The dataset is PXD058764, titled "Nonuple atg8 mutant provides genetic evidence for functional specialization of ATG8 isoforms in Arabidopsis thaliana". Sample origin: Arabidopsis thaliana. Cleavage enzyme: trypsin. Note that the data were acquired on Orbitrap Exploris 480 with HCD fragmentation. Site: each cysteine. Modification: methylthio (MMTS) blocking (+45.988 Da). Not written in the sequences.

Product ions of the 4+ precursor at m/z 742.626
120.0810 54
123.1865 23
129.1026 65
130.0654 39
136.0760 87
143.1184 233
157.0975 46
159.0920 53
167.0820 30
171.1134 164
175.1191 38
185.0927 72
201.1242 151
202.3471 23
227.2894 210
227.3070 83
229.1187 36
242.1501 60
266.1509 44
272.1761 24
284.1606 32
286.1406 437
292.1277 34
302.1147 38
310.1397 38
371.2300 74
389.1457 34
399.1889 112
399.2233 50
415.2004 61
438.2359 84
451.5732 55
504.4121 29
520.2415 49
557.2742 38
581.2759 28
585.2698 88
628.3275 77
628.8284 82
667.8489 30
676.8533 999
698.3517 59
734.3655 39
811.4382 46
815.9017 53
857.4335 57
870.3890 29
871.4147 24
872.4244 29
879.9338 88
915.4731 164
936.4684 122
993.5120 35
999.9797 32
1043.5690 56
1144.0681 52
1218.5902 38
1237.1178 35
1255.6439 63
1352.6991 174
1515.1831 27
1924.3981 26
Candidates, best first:
  GLDIPSVDWIIQYDPPDKPTEYIHR: 0.99
Modified residues: none
Formula: C137H203N33O41
Share of listed intensity explained: 80%
Backbone bonds with an ion: 12 of 24
Neutral mass: 2966.475 Da
Fragment matches:
m/z 136.0760: imm. Y
m/z 143.1184: a2
m/z 157.0975: PS-CO internal
m/z 159.0920: imm. W
m/z 167.0820: PS-H2O internal
m/z 171.1134: b2
m/z 175.1191: y1
m/z 185.0927: PS internal
m/z 201.1242: LD-CO internal
m/z 229.1187: LD internal
m/z 242.1501: IQ internal
m/z 266.1509: PSV-H2O internal
m/z 284.1606: PSV internal
m/z 286.1406: b3
m/z 292.1277: QY internal
m/z 302.1147: DW internal
m/z 310.1397: DPP internal
m/z 371.2300: a4
m/z 399.1889: PSVD internal
m/z 399.2233: b4
m/z 415.2004: DWI internal
m/z 438.2359: PPDK internal
m/z 451.5732: y11 3+
m/z 520.2415: IQYD internal
m/z 585.2698: PSVDW internal
m/z 628.3275: y10 2+
m/z 628.8284: y10 2+ 13C
m/z 667.8489: y11-H2O 2+
m/z 676.8533: y11 2+
m/z 698.3517: PSVDWI internal
m/z 734.3655: y12 2+
m/z 815.9017: y13 2+
m/z 871.4147: y14-NH3 2+
m/z 879.9338: y14 2+
m/z 915.4731: y7
m/z 936.4684: y15 2+
m/z 1043.5690: y8
m/z 1255.6439: y10
m/z 1352.6991: y11